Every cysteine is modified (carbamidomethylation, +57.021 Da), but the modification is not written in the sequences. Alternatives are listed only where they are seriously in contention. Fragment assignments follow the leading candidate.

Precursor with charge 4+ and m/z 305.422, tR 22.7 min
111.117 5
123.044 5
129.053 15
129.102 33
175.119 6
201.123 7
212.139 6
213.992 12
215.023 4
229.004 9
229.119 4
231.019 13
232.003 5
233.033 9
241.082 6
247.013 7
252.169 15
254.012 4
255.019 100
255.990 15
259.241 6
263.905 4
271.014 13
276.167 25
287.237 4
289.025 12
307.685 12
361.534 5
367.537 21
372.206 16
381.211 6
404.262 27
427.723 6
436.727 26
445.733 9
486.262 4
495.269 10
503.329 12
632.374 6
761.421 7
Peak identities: 175.12 y1 +R, 276.17 y2 +T, 404.26 y3 +K, 503.33 y4 +V, 252.17 y4^2, 632.37 y5 +E, 761.42 y6 +E, 381.21 y6^2, 445.73 y7^2 +E, 495.27 y8^2 +V, 307.69 y5-18^2, 372.21 y6-18^2, 436.73 y7-18^2, 486.26 y8-18^2, 212.14 b2-18
Best candidate: TKVEEEVKTR, 99%
Calculated monoisotopic mass: 1217.6616 Da
Share of listed intensity explained: 37%
Backbone bonds with an ion: 8 of 9

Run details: Species: Homo sapiens. Proteins were digested with trypsin. Fragmentation = HCD.